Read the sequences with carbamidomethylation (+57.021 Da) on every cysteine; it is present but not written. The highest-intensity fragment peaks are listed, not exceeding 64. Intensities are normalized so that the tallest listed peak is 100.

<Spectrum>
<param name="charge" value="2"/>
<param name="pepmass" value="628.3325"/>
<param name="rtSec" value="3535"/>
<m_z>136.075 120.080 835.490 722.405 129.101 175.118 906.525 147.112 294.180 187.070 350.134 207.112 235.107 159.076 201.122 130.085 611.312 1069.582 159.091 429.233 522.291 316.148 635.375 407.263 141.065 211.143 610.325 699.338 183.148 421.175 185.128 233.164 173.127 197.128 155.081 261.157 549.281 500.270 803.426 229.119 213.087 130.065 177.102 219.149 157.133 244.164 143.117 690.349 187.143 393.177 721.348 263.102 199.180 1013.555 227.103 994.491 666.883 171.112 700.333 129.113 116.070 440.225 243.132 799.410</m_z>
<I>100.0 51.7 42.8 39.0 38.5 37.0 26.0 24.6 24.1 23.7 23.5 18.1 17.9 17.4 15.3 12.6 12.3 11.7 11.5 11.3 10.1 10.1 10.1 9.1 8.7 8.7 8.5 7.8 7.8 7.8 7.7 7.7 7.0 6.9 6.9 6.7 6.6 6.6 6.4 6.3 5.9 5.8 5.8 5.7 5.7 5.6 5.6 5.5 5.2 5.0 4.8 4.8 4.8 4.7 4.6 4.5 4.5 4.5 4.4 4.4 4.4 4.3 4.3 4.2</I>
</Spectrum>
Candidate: GEYALSLDIFK
ID confidence: 99%
Modified residues: none
Elemental formula: C59H90N12O18
Calculated mass: 1254.6496 Da
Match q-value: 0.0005
Observed mass: 1254.650 Da
Assigned peaks: {"y1": 147.11, "y2": 294.18, "y3": 407.26, "y4": 522.29, "y5": 635.38, "y6": 722.41, "y7": 835.49, "y8": 906.53, "y9": 1069.58, "b2": 187.07, "b3": 350.13, "b4": 421.18, "y1-18": 129.10, "y1-17": 130.09, "a2": 159.08, "a4": 393.18, "internal-AL-28": 157.13, "internal-LS-28": 173.13, "internal-AL": 185.13, "internal-LS": 201.12, "internal-YA-28": 207.11, "internal-LD": 229.12, "internal-IF-28": 233.16, "internal-YA": 235.11, "internal-IF": 261.16, "internal-SLD": 316.15, "internal-LSLD": 429.23, "immonium F": 120.08, "immonium Y": 136.08}

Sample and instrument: Experimental condition: organism: Meandrina meandrites; material: coral nubbin (tissue with skeleton). Proteins were cut into peptides with trypsin. Acquired on Orbitrap Fusion Lumos.